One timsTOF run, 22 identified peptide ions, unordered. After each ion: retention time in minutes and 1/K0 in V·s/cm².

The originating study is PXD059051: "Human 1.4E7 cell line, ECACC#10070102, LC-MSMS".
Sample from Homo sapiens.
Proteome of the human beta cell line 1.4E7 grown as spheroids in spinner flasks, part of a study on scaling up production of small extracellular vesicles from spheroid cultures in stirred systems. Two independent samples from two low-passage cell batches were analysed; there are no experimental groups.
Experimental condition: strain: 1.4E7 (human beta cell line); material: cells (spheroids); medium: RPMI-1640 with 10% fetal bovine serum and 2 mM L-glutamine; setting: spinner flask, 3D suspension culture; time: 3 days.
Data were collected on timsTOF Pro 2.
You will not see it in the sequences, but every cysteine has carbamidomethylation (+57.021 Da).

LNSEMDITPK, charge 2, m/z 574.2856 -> 1/K0 0.871, RT 17.1 min
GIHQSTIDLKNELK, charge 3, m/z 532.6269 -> 1/K0 0.839, RT 18.3 min
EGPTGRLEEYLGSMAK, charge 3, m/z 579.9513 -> 1/K0 0.804, RT 33.4 min
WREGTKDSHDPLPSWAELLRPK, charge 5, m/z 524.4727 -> 1/K0 0.842, RT 33.3 min
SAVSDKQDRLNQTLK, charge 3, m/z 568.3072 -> 1/K0 0.818, RT 10.1 min
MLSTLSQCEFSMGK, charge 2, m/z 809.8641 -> 1/K0 1.036, RT 29.7 min
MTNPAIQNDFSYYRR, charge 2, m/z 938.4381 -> 1/K0 1.112, RT 25.1 min
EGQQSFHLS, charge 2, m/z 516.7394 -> 1/K0 0.818, RT 16.3 min
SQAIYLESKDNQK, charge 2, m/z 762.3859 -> 1/K0 1.039, RT 11.8 min
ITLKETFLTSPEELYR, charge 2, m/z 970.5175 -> 1/K0 1.173, RT 34.4 min
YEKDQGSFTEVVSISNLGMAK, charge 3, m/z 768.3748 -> 1/K0 0.933, RT 33.9 min
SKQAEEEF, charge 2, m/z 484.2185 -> 1/K0 0.762, RT 9.9 min
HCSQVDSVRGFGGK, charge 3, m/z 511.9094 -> 1/K0 0.820, RT 10.3 min
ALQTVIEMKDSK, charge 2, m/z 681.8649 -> 1/K0 0.993, RT 18.9 min
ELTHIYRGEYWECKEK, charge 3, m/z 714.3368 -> 1/K0 0.939, RT 17.5 min
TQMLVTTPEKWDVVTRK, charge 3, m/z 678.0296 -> 1/K0 0.919, RT 27.2 min
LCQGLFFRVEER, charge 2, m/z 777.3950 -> 1/K0 1.051, RT 30.7 min
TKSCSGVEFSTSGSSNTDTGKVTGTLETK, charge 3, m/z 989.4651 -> 1/K0 1.028, RT 17.4 min
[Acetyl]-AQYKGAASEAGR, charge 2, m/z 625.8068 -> 1/K0 0.906, RT 10.0 min
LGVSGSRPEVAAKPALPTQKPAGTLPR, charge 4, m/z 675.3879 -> 1/K0 0.967, RT 19.1 min
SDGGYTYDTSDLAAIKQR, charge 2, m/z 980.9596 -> 1/K0 1.154, RT 23.5 min
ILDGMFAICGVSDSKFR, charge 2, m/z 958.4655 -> 1/K0 1.242, RT 36.3 min